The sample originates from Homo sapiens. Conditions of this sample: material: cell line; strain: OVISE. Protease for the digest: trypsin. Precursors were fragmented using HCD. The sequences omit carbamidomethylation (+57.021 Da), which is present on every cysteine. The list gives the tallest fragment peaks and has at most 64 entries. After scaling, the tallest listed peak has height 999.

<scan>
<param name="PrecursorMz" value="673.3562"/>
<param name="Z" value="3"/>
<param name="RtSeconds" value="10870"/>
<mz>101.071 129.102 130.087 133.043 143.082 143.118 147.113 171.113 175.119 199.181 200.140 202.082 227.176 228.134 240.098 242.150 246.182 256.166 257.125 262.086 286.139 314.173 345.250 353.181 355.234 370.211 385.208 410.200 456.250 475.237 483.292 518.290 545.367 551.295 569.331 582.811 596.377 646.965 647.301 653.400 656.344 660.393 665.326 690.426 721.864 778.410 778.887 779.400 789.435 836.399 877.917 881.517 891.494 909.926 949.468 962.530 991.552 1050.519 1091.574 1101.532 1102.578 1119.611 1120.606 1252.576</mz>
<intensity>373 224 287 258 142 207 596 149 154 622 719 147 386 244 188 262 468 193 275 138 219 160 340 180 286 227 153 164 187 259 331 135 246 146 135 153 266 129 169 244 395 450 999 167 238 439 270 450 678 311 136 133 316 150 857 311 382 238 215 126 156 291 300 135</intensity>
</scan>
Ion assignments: 147.113 = y1, 246.182 = y2, 345.250 = y3, 545.367 = y5, 660.393 = y6, 789.435 = y7, 949.468 = y8, 475.237 = y8^2+, 1050.519 = y9, 1252.576 = y11, 227.176 = b2, 355.234 = b3, 483.292 = b4, 596.377 = b5, 653.400 = b6, 881.517 = b8, 129.102 = y1-H2O, 130.087 = y1-NH3, 199.181 = a2, 286.139 = internal GLD, 370.211 = internal LQQ, 101.071 = imm. Q, 133.043 = imm. C(cam)
First choice: ILQQLGLDSTCEDSIVVK
ID confidence: 99%
Other possibilities: none
Formula: C86H148N22O31S
Calculated mass: 2017.0402 Da
Bond coverage: 15 of 17
Protein: Hexokinase HKDC1 (HKDC1, Q2TB90)
Residues: 802-819
Order not fixed by the main ion series: S14-I15